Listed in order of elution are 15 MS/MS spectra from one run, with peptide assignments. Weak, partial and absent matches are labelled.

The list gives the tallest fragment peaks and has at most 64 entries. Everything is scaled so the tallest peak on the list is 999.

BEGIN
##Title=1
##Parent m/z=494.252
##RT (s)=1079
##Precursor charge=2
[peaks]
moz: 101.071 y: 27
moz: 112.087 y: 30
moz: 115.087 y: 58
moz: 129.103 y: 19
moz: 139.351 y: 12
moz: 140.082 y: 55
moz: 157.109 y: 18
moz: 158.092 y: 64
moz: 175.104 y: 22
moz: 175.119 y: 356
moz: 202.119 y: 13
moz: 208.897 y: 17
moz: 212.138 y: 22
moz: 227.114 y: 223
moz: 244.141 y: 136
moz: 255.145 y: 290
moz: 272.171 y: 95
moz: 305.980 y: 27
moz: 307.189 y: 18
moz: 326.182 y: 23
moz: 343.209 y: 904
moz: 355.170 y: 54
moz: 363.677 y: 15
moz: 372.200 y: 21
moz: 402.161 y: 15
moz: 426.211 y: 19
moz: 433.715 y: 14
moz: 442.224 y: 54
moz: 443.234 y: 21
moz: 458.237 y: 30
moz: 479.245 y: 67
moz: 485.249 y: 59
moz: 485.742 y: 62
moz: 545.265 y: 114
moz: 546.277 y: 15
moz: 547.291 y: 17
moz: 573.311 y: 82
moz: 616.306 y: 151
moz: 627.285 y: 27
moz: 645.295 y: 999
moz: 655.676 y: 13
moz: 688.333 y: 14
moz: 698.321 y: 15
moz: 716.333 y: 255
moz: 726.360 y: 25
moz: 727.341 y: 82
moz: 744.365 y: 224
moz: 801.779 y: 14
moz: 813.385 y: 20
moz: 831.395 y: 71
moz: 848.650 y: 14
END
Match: SRQASDAPR
Est. probability: 0.99
Elemental formula: C38H66N16O15
Explained intensity: 89%
Cleavages seen: 7 of 8
Organism: Homo sapiens
What each peak is:
y(1) 175.119
y(2) 272.171
y(3) 343.209
y(4) 458.237
y(5) 545.265
y(6) 616.306
y(7) 744.365
b(2) 244.141
b(3) 372.200
b(4) 443.234
b(6) 645.295
b(7) 716.333
b(8) 813.385
y(1)-18 157.109
y(1)-17 158.092
y(2)-17 255.145
y(3)-17 326.182
y(7)-18 726.360
y(7)-17 727.341
y(7)-18^2 363.677
y(8)-17^2 442.224
b(2)-17 227.114
b(3)-17 355.170
b(4)-17 426.211
b(6)-18 627.285
b(7)-18 698.321
a(7) 688.333
parent-18^2 485.249
parent-17^2 485.742
QASD internal 402.161
Q immonium 101.071
R-17 immonium 112.087

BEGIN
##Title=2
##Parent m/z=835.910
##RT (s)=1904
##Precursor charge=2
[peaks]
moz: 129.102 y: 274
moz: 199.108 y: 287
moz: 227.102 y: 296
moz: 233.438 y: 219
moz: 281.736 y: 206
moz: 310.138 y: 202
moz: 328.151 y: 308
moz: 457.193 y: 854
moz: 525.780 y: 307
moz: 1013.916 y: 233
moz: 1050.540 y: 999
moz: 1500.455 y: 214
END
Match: TPEEYPESAKVYEK at M+1
Est. probability: 0.80
What each peak is:
y(9) 1050.540
y(9)^2 525.780
b(2) 199.108
b(3) 328.151
b(4) 457.193
y(1)-18 129.102
b(3)-18 310.138
PE internal 227.102

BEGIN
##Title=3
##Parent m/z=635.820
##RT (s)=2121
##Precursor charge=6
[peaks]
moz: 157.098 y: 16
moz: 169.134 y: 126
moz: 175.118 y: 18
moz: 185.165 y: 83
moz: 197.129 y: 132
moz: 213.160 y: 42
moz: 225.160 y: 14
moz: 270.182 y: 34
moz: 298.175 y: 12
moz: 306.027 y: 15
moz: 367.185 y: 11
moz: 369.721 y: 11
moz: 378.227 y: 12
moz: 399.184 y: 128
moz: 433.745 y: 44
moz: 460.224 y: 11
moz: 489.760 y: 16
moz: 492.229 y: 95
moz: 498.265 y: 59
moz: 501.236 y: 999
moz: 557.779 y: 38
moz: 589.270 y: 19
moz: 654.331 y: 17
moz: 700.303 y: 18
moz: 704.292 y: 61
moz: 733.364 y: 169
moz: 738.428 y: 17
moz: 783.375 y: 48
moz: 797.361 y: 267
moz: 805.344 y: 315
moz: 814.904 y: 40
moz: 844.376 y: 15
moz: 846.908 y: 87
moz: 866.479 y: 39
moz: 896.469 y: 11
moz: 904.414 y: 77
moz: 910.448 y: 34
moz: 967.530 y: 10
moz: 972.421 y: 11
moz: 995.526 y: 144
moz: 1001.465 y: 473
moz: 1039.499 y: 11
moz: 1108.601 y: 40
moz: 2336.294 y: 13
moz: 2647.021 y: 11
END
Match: TKKFTLM[+15.9949]EQTLPVTVYEMDFLADLMDNSELIR at M+2
Est. probability: 0.20
Not ruled out: TKKFTLM[+15.9949]EQTLPVTVYEMDFLADLMDN[+0.9840]SELIR at M+1, probability 0.10
The extra dalton could be deamidation or an isotope peak.
What each peak is under the best match:
y(1) 175.118
b(7) 866.479
b(7)^2 433.745
b(8) 995.526
b(8)^2 498.265
b(8)-17^2 489.760
a(8) 967.530

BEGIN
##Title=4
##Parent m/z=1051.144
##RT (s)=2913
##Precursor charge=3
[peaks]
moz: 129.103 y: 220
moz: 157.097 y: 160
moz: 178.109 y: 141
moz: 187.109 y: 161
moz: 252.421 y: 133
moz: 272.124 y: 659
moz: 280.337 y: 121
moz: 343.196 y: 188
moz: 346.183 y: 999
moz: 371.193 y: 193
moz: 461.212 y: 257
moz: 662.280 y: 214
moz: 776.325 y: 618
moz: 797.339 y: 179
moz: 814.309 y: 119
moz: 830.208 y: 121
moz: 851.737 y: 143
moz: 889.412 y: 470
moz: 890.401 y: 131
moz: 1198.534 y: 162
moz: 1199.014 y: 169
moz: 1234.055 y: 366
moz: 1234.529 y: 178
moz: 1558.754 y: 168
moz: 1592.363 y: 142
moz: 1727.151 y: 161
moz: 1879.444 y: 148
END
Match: GVDVSQVAWQSKGDTPSSC[+57.0215]C[+57.0215]IINNSN[+0.9840]GNR
Est. probability: 0.90
Elemental formula: C127H203N41O49S2
Explained intensity: 75%
Cleavages seen: 11 of 28
Organism: Homo sapiens
What each peak is:
y(3) 346.183
y(4) 461.212
y(6) 662.280
y(7) 776.325
y(8) 889.412
y(14)^2 797.339
y(21)^2 1198.534
y(22)^2 1234.055
b(2) 157.097
b(3) 272.124
b(4) 371.193
b(15) 1558.754
a(2) 129.103
a(4) 343.196
VS internal 187.109

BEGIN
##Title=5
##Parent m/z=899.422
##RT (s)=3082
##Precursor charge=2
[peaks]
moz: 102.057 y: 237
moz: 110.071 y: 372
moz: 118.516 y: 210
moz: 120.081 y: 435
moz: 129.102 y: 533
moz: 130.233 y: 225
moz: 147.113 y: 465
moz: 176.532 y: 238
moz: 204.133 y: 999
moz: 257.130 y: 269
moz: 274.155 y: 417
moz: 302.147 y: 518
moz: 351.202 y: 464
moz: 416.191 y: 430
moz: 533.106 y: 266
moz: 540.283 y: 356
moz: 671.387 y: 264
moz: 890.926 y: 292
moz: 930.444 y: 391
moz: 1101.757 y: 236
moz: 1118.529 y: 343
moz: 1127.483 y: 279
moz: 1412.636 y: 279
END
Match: [+26.0157]-QFNYTHIC[+57.0215]AGASAFGK
Est. probability: 0.40
What each peak is:
y(1) 147.113
y(2) 204.133
y(3) 351.202
y(11) 1118.529
b(2) 302.147
b(3) 416.191
b(7) 930.444
y(1)-18 129.102
a(2) 274.155
H immonium 110.071
F immonium 120.081

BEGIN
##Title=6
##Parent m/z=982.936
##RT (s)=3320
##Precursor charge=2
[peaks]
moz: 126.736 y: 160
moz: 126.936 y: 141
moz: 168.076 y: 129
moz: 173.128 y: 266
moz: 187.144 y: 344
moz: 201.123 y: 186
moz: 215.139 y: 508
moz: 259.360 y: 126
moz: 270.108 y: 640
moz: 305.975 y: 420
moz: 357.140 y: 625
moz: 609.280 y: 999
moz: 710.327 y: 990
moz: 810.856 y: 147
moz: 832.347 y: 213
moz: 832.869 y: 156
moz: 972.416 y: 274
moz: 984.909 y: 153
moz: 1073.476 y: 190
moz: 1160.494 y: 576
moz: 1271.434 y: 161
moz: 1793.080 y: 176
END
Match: TLSPGDSFSTFDTPYC[+57.0215]R[+14.0157]
Est. probability: 0.40
What each peak is:
y(4) 609.280
y(5) 710.327
y(7) 972.416
y(8) 1073.476
y(9) 1160.494
y(14)^2 832.347
b(2) 215.139
a(2) 187.144
LS-28 internal 173.128
LS internal 201.123
PGD internal 270.108
SPGD internal 357.140

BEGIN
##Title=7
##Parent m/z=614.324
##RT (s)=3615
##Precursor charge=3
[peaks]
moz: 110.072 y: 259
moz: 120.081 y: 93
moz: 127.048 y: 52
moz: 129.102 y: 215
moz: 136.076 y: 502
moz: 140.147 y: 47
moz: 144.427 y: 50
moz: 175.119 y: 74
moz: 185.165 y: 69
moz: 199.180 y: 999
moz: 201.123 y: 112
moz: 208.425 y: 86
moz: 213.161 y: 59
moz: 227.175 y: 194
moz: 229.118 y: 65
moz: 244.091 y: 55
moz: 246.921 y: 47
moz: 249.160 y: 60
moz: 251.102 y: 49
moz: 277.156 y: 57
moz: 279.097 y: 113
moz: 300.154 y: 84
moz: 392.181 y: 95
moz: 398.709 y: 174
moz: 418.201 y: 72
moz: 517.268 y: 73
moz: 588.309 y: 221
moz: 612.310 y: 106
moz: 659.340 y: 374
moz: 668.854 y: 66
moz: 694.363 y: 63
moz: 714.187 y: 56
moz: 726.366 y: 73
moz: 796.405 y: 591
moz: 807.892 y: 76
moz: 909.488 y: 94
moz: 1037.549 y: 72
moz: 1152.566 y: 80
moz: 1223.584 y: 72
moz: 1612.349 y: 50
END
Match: LLYDLADQLHAAVGAS[+27.9949]R
Est. probability: 0.85
Elemental formula: C81H129N23O26
Explained intensity: 83%
Cleavages seen: 13 of 16
Organism: Homo sapiens
What each peak is:
y(1) 175.119
y(4) 418.201
y(5) 517.268
y(6) 588.309
y(7) 659.340
y(8) 796.405
y(8)^2 398.709
y(9) 909.488
y(10) 1037.549
y(11) 1152.566
y(12)^2 612.310
y(13)^2 668.854
y(14)^2 726.366
y(15)^2 807.892
b(2) 227.175
a(2) 199.180
DL-28 internal 201.123
DL internal 229.118
DQ internal 244.091
LY-28 internal 249.160
YD-28 internal 251.102
LY internal 277.156
YD internal 279.097
DLA internal 300.154
LYD internal 392.181
H immonium 110.072
Y immonium 136.076

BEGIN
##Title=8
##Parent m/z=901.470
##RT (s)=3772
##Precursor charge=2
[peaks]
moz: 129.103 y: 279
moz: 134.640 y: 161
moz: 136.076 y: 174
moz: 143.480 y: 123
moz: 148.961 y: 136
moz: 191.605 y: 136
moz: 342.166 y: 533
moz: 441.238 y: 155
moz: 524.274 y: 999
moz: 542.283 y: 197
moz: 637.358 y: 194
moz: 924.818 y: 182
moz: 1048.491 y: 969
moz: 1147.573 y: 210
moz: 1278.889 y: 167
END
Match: [+26.0157]-LSDVTLVPVSC[+57.0215]SELEK
Est. probability: 0.40
What each peak is:
y(9) 1048.491
y(10) 1147.573
b(3) 342.166
b(4) 441.238
b(5) 542.283
y(1)-18 129.103
b(5)-18 524.274
b(6)-18 637.358

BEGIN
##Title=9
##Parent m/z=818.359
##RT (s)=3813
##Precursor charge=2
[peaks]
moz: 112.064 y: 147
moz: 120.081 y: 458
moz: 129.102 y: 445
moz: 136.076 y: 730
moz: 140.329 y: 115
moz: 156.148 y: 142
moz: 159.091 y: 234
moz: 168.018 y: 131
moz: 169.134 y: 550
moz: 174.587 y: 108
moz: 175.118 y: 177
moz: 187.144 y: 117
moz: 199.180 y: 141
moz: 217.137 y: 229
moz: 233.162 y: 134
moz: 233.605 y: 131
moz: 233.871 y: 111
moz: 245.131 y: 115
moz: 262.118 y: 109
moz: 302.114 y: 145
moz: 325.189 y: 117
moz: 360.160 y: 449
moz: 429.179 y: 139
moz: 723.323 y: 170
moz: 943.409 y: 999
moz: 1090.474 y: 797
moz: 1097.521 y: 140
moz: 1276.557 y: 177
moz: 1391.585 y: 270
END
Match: IMDWFGYYGGPC[+71.0371]R
Est. probability: 0.70
What each peak is:
y(1) 175.118
y(6) 723.323
y(8) 943.409
y(9) 1090.474
y(10) 1276.557
y(11) 1391.585
b(2) 245.131
b(3) 360.160
a(2) 217.137
DW internal 302.114
F immonium 120.081
Y immonium 136.076
W immonium 159.091

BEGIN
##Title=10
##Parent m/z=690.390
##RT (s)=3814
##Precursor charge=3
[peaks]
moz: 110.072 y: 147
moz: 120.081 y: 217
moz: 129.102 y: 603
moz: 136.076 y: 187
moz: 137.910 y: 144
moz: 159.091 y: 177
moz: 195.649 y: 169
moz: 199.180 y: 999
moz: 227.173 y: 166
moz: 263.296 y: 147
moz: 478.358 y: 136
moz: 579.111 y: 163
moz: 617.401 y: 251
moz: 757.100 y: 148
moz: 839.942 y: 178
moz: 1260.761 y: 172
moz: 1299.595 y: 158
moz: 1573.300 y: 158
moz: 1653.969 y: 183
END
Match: ILYM[+15.9949]AAETAKELTPFLLK at M+1
Est. probability: 0.60
What each peak is:
y(5) 617.401
y(11) 1260.761
y(15)^2 839.942
b(2) 227.173
y(1)-18 129.102
a(2) 199.180
F immonium 120.081
Y immonium 136.076

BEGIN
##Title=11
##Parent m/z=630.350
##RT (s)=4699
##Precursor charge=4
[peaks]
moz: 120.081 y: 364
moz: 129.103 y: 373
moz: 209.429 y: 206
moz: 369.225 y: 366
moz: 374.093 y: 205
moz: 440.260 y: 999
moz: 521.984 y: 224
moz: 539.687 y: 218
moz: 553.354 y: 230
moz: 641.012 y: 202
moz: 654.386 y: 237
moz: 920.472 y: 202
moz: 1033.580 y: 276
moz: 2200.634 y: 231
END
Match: ELKTDFIKIEEFLEQTLAPPR at M+1
Est. probability: 0.60
What each peak is:
y(3) 369.225
y(4) 440.260
y(5) 553.354
y(6) 654.386
F immonium 120.081

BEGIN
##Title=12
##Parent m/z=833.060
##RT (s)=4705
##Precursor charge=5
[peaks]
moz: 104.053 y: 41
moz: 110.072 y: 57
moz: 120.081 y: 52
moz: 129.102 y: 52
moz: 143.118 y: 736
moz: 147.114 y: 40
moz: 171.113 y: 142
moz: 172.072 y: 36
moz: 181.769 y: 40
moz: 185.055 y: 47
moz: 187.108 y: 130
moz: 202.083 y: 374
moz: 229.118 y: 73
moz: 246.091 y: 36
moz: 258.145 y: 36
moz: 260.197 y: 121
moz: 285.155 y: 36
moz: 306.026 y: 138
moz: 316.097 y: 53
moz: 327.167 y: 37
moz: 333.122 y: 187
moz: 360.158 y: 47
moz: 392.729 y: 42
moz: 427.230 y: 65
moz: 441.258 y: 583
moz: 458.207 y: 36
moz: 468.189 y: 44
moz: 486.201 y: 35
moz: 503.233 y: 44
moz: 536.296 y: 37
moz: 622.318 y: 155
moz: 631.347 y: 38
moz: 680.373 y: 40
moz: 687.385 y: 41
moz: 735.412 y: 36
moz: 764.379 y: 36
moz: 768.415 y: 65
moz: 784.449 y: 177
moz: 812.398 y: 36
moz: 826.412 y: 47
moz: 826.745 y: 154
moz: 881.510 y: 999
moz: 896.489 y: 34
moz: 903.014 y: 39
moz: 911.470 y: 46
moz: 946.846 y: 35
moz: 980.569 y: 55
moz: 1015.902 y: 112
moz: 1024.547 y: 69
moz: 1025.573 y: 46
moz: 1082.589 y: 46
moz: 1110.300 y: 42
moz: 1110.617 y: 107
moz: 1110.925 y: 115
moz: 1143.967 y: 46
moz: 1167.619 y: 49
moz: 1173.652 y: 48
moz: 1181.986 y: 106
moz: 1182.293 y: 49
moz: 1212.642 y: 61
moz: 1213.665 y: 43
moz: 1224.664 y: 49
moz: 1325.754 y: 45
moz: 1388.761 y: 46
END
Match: GISNMLDVNGLFTLSHITQLVLSHNKLTMVPPNIAELK at M+3
Est. probability: 0.60
Not ruled out: GISNMLDVN[+0.9840]GLFTLSHITQLVLSHNKLTMVPPNIAELK at M+2, probability 0.30
The extra dalton could be deamidation or an isotope peak.
Organism: Homo sapiens
What each peak is under the best match:
y(1) 147.114
y(2) 260.197
y(7) 784.449
y(7)^2 392.729
y(8) 881.510
y(8)^2 441.258
y(9) 980.569
y(11) 1212.642
y(12) 1325.754
y(16)^2 896.489
y(21)^2 1173.652
y(30)^3 1110.300
b(2) 171.113
b(3) 258.145
b(5) 503.233
y(1)-18 129.102
b(5)-17 486.201
b(8)-18 812.398
a(2) 143.118
NG internal 172.072
SN internal 202.083
LD internal 229.118
NM internal 246.091
NGL internal 285.155
SNM internal 333.122
MLD internal 360.158
PPNIAE internal 622.318
M immonium 104.053
H immonium 110.072
F immonium 120.081

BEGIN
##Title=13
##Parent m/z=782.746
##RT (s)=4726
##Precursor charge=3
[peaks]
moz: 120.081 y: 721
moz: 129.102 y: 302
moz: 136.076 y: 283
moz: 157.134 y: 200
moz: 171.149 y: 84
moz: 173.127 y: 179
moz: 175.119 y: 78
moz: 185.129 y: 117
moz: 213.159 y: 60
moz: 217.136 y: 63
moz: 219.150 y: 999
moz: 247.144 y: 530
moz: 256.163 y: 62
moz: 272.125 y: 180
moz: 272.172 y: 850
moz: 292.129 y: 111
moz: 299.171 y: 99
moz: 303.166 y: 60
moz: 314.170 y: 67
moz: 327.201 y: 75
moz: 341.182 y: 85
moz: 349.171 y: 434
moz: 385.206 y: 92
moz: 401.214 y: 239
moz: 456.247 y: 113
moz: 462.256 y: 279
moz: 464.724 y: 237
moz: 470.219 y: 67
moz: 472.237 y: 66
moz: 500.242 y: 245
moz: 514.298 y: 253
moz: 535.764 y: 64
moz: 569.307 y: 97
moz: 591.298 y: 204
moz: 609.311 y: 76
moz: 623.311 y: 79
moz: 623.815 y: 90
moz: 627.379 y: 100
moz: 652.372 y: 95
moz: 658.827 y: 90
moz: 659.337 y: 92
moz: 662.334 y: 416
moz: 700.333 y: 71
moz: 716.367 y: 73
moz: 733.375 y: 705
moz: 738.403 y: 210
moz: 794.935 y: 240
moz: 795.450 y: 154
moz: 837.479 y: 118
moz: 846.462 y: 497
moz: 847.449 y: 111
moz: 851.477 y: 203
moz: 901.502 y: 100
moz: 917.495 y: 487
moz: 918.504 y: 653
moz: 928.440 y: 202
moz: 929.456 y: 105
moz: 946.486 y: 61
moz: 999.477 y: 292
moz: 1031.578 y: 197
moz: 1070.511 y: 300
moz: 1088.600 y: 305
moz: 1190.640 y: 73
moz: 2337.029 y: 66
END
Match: VFPDKEVMLDAALALAAEISS[+27.9949]K
Est. probability: 0.45
Not ruled out: VFPDKEVMLDAALALAAEIS[+27.9949]SK, probability 0.45
Same sequence; the site is what is uncertain.
Organism: Homo sapiens
What each peak is under the best match:
y(3) 349.171
y(4) 462.256
y(5) 591.298
y(6) 662.334
y(7) 733.375
y(8) 846.462
y(9) 917.495
b(2) 247.144
b(6) 716.367
b(8) 946.486
b(11)^2 623.311
b(12)^2 658.827
y(1)-18 129.102
b(5)-18 569.307
b(8)-17 929.456
a(2) 219.150
AL-28 internal 157.134
AL internal 185.129
AAE internal 272.125
AEI internal 314.170
AALA internal 327.201
PDK internal 341.182
LAAE internal 385.206
PDKEVM internal 700.333
F immonium 120.081
b(11)^2 13C 623.815

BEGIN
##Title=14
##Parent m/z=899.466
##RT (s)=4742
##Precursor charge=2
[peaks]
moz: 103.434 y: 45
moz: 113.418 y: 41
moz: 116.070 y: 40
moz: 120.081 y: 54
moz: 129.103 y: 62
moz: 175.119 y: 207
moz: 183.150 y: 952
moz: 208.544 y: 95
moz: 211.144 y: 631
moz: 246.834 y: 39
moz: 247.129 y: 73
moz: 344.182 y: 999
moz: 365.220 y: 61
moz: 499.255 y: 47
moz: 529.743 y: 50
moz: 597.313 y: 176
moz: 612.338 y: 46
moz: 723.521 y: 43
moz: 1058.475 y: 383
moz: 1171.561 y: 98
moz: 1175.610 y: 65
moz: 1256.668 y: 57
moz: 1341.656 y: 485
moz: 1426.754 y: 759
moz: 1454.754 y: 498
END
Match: [+26.0157]-RLWDVSC[+57.0215]DLLGLPID
Est. probability: 0.35
What each peak is:
y(2) 247.129
y(3) 344.182
b(4) 597.313
b(8) 1058.475
b(8)^2 529.743
b(9) 1171.561
b(11) 1341.656
b(12) 1454.754
a(12) 1426.754
LP-28 internal 183.150
LP internal 211.144

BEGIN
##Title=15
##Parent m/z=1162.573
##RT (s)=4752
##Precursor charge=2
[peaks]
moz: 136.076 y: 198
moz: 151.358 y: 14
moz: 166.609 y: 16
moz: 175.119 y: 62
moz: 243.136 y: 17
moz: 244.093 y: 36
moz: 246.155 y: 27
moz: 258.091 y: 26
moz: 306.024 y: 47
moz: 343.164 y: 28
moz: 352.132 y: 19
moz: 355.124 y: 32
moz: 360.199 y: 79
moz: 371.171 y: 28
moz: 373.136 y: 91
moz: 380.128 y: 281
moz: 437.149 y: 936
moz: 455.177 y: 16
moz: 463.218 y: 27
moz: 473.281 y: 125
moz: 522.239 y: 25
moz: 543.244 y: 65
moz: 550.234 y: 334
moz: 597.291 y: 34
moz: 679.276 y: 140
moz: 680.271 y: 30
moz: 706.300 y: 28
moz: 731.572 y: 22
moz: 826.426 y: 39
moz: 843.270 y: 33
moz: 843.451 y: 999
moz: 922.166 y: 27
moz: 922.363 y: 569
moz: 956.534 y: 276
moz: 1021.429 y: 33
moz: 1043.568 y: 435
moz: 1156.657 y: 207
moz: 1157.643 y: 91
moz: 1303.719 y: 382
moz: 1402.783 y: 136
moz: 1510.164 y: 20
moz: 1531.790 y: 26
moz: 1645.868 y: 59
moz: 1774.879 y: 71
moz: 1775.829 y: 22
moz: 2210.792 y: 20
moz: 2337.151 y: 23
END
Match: [+27.9949]-GMYGIENEVFLSLPC[+57.0215]ILNAR
Est. probability: 0.90
Elemental formula: C103H162N26O31S2
Explained intensity: 90%
Cleavages seen: 14 of 19
Organism: Homo sapiens
What each peak is:
y(1) 175.119
y(2) 246.155
y(3) 360.199
y(4) 473.281
y(7) 843.451
y(8) 956.534
y(9) 1043.568
y(10) 1156.657
y(11) 1303.719
y(12) 1402.783
y(14) 1645.868
b(3) 380.128
b(4) 437.149
b(5) 550.234
b(6) 679.276
b(8) 922.363
b(9) 1021.429
y(7)-17 826.426
a(3) 352.132
a(5) 522.239
IE internal 243.136
EN internal 244.093
PC[+57.0215] internal 258.091
NEV internal 343.164
ENE-18 internal 355.124
ENE internal 373.136
YGIE internal 463.218
Y immonium 136.076

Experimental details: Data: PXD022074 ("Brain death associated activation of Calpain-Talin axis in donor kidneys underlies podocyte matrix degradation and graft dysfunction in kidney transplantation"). The sample is from Homo sapiens. Sample details: run type: fraction series; material: kidney cortex biopsy, pooled; fraction: gel slice 17. Peptides were produced with trypsin as the protease. Run on Q Exactive HF.